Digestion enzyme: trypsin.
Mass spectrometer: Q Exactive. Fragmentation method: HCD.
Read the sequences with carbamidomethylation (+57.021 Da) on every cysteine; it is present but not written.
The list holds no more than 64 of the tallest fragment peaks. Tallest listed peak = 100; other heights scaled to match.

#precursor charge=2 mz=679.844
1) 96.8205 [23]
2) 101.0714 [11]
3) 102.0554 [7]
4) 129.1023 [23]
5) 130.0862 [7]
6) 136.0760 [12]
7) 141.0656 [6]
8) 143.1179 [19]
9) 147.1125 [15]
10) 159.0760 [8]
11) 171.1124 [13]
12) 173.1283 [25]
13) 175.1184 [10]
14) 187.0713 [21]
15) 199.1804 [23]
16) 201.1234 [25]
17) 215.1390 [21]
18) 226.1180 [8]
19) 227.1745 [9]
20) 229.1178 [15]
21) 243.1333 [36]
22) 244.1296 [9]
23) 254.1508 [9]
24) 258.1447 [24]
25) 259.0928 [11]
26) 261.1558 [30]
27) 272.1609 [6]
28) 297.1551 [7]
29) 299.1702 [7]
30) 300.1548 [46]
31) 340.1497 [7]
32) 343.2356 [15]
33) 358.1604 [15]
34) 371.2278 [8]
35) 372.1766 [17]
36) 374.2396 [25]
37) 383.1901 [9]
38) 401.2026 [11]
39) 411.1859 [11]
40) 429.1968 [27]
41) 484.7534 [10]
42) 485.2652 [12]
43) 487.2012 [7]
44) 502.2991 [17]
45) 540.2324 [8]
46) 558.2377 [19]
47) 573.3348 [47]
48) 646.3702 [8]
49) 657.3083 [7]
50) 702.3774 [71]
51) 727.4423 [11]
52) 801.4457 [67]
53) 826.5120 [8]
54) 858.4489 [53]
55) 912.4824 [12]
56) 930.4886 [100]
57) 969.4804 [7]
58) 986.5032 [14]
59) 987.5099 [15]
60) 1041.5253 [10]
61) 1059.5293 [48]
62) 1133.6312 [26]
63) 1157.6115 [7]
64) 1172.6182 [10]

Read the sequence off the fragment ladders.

Neutral mass 1357.673 Da (precursor m/z 679.844, 2+).

y-ion series, C-terminus onward, starting at 19.018 (water plus a proton):
y1 147.1125: +128.0947 = K
y2 261.1558: +114.0433 = N
y3 374.2396: +113.0838 = L/I
y4 502.2991: +128.0595 = Q
y5 573.3348: +71.0357 = A
y6 702.3774: +129.0426 = E
y7 801.4457: +99.0683 = V
y8 930.4886: +129.0429 = E
y9 1059.5293: +129.0407 = E
y10 1172.6182: +113.0889 = L/I
The whole peptide (MH+) lies 186.06 above the last y ion, matching maybe W, or A + D, or E + G; order not shown

With a proton (1.007) as the starting point, the b ladder from the N-terminus reads:
b? 187.0713: +186.0640 = maybe W, or A + D, or E + G; order not shown
b? 300.1548: +113.0835 = L/I
b? 429.1968: +129.0420 = E
b? 558.2377: +129.0409 = E
b? 657.3083: +99.0706 = V

Combined: [gap 186.0640]LEEVEAQLNK. These steps give only the mass of each gap. L is written for L/I.

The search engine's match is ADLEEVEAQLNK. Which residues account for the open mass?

186.0640: AD, 186.064 by calculation
Total: 1357.673 Da calculated, 1357.673 Da from the precursor.

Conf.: confident, 99%
Ion assignments: 147.1125 = y1, 261.1558 = y2, 374.2396 = y3, 502.2991 = y4, 573.3348 = y5, 702.3774 = y6, 801.4457 = y7, 930.4886 = y8, 1059.5293 = y9, 1172.6182 = y10, 187.0713 = b2, 300.1548 = b3, 429.1968 = b4, 558.2377 = b5, 657.3083 = b6, 129.1023 = y1-H2O, 130.0862 = y1-NH3, 244.1296 = y2-NH3, 912.4824 = y8-H2O, 1041.5253 = y9-H2O, 411.1859 = b4-H2O, 540.2324 = b5-H2O, 159.0760 = a2, 272.1609 = a3, 401.2026 = a4, 215.1390 = internal LE-CO, 229.1178 = internal DL, 243.1333 = internal LE, 259.0928 = internal EE, 340.1497 = internal DLE-H2O, 358.1604 = internal DLE, 372.1766 = internal LEE, 487.2012 = internal DLEE, 101.0714 = immonium Q, 102.0554 = immonium E
Likely interfering peptide: SIGIQPDVLVCR [z=2] - 175.1184 = y1, 201.1234 = b2, 258.1447 = b3, 371.2278 = b4, 646.3702 = y5, 858.4489 = y7, 986.5032 = y8